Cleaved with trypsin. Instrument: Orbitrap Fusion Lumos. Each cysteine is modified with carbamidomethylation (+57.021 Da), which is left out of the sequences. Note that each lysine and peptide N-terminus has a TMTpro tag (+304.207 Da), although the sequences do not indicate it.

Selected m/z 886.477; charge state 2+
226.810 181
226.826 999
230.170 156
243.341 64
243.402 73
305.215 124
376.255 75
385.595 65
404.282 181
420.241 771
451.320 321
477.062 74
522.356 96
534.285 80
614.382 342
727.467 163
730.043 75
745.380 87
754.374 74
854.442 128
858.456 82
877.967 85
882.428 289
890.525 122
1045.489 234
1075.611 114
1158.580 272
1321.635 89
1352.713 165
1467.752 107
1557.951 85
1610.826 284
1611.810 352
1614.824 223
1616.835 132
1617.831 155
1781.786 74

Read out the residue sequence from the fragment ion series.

Precursor m/z 886.477 at 2+ works out to 1770.939 Da neutral mass.

y series (read from the C-terminus; start 19.018, water plus a proton):
y1 451.320: +432.302 = K(+304.21)
y2 614.382: +163.062 = Y
y3 727.467: +113.085 = L/I
y4 890.525: +163.058 = Y
y6 1075.611: +185.086 = a mass that would fit A + N, or G + Q
y8 1352.713: +277.102 = a mass that would fit N + Y
End of the y ladder to MH+: 419.23 = tentatively D, after taking off the terminal +304.21

b series, read from the N-terminus, beginning at a proton (1.007):
b1 420.241: +419.234 = tentatively D, after taking off the terminal +304.21
b2 534.285: +114.044 = N
b4 754.374: +220.089 = a mass that would fit G + Y
b5 882.428: +128.054 = Q
b6 1045.489: +163.061 = Y
b7 1158.580: +113.091 = L/I
b8 1321.635: +163.055 = Y
How far from the last b ion to MH+ minus water? 432.30 = K(+304.21)

The complement of y 1075.611 lies 163.06 from b 534.285: Y
The complement of y 1075.611 lies 57.03 from b 754.374: G

Partial sequence: <419.234>NYGQYLYK. Each L may be isoleucine.

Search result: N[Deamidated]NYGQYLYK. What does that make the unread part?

419.234 Da is [TMTpro]-N[Deamidated], whose residues add up to 419.234.
Peptide mass: 1770.944 Da (calculated).

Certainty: 0.99
Ions assigned: 451.320 -> y1, 614.382 -> y2, 727.467 -> y3, 890.525 -> y4, 1075.611 -> y6, 1352.713 -> y8, 420.241 -> b1, 534.285 -> b2, 754.374 -> b4, 882.428 -> b5, 1045.489 -> b6, 1158.580 -> b7, 1321.635 -> b8, 877.967 -> prec-NH3²⁺, 305.215 -> intact tag